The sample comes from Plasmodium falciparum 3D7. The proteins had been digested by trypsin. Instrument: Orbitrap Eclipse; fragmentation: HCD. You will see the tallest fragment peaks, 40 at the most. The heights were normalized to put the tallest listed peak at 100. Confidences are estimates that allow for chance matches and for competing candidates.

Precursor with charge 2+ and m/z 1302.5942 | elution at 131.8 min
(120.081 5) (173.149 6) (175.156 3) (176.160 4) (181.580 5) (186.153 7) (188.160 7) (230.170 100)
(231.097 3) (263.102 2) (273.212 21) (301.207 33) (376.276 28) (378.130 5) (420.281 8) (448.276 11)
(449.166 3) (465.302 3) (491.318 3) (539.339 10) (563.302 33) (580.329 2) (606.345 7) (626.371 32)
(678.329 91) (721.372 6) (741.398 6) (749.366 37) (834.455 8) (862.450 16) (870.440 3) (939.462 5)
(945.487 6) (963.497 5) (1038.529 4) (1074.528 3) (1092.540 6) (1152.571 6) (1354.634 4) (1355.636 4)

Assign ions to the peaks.
y1 +K[TMT6plex] 376.276; y2 +Y 539.339; y3 +S 626.371; y4 +D 741.398; y5 +E 870.440; b1 +[TMT6plex]-A 301.207; b2 +F 448.276; b3 +D 563.302; b4 +D 678.329; b5 +A 749.366; b6 +I 862.450; b7 +T 963.497; b8 +E 1092.540; b10 +FD 1354.634; y6-98 939.462; y7-98 1038.529; y8-98 1152.571; b7-18 945.487; b8-18 1074.528; a1 273.212; a2 420.281; a5 721.372; a6 834.455; int TE 231.097; int FD 263.102; int FDD 378.130; int FDDA 449.166; Imm-F 120.081; intact tag 230.170; b10 M+1 1355.636

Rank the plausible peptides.
[TMT6plex]-AFDDAITEFDNVS[Phospho]EDSYK[TMT6plex]
Estimated probability: 99%

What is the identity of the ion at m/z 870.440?
Assignment for m/z 870.440: y5, i.e. the last 5 residues (EDSYK), charge 1+.